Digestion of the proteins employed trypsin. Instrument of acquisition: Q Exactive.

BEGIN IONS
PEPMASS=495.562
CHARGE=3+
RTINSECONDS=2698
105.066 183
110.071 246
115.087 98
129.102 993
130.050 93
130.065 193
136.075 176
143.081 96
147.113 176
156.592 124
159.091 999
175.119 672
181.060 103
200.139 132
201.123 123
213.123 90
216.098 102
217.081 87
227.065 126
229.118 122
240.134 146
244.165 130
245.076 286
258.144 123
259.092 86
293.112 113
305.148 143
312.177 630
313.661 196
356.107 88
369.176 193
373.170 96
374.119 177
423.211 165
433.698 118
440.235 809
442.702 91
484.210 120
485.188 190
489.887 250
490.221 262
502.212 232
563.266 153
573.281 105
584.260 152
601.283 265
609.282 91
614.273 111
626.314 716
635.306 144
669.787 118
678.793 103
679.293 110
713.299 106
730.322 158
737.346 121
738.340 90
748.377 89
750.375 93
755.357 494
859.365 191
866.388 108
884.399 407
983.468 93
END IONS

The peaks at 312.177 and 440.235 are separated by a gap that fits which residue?
The gap amounts to 128.058; the matching residue is glutamine (Q) at residue mass 128.059.

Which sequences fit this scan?
KEDEVEEWQHR, probability 0.99

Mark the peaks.
159.091 = imm. W, 440.235 = y3, 626.314 = y4, 175.119 = y1, 312.177 = y2, 755.357 = y5, 884.399 = y6, 245.076 = int ED, 601.283 = b5, 490.221 = prec-NH3+++ isotope, 489.887 = prec-NH3+++, 110.071 = imm. H, 502.212 = b4, 313.661 = y4++, 369.176 = y5-H2O++, 859.365 = b7, 485.188 = b4-NH3, 374.119 = int EDE, 423.211 = y3-NH3, 730.322 = b6, 584.260 = b5-NH3, 240.134 = b2-H2O, 305.148 = y4-NH3++, 227.065 = int ED-H2O, 156.592 = y2++, 258.144 = b2, 201.123 = int EV-CO, 229.118 = int EV, 737.346 = y5-H2O, 433.698 = y6-H2O++, 669.787 = y10-H2O++, 614.273 = y9++, 679.293 = y10++ isotope, 866.388 = y6-H2O, 713.299 = b6-NH3, 678.793 = y10++, 373.170 = b3, 983.468 = y7, 442.702 = y6++, 609.282 = y4-NH3, 356.107 = int EDE-H2O, 217.081 = int ED-CO, 259.092 = int EE

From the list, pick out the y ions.
y1, y2, y3, y4, y5, y6, y7, y9 and y10.